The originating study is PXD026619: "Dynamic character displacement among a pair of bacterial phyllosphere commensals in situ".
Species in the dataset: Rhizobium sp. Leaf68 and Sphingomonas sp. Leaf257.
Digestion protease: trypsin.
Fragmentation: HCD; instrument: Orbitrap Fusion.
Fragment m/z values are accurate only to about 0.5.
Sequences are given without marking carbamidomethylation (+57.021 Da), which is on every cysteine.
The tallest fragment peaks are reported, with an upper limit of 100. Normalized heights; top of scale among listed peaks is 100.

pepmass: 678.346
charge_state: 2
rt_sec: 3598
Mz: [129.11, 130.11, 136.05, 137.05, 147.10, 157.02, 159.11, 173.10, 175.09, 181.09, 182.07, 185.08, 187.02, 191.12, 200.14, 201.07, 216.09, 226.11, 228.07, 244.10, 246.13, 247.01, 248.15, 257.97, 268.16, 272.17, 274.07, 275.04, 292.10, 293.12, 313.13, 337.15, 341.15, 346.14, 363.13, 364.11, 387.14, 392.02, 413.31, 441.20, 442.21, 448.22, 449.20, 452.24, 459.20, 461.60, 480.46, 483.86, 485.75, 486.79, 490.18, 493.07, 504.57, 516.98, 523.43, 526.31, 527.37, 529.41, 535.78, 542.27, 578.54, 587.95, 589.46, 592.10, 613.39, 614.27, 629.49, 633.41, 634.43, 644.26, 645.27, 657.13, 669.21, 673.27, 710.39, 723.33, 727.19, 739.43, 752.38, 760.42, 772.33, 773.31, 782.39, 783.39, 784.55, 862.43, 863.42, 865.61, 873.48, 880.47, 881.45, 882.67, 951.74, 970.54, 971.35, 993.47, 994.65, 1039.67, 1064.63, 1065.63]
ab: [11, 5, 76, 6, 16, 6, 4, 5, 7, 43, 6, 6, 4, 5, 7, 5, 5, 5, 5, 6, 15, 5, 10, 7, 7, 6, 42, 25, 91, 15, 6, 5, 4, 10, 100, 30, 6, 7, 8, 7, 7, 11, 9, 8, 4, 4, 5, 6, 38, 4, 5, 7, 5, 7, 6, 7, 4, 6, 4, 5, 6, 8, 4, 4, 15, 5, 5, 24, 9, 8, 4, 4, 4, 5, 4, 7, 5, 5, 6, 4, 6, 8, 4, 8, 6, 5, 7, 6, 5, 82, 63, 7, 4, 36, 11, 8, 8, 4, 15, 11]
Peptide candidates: {"YQALPGLSYDTK": 0.98}
Molecular formula: C62H94N14O20
Monoisotopic mass: 1354.6769 Da
Bond coverage: 7 of 11
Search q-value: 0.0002
Stretches of unproven order: Y1-Q2, A3-L4, G6-L7, Y9-D10
Annotation: 129.11: y1-H2O; 147.10: y1; 248.15: y2; 274.07: b2-H2O; 292.10: b2; 346.14: b3-NH3 or y3-NH3; 363.13: y3 or b3; 448.22: a4; 459.20: b4-NH3; 526.31: y4; 613.39: y5; 614.27: y5 13C; 783.39: y7; 862.43: y8-H2O; 863.42: y8-NH3; 880.47: y8; 993.47: y9 or b9; 1064.63: y10; 1065.63: y10 13C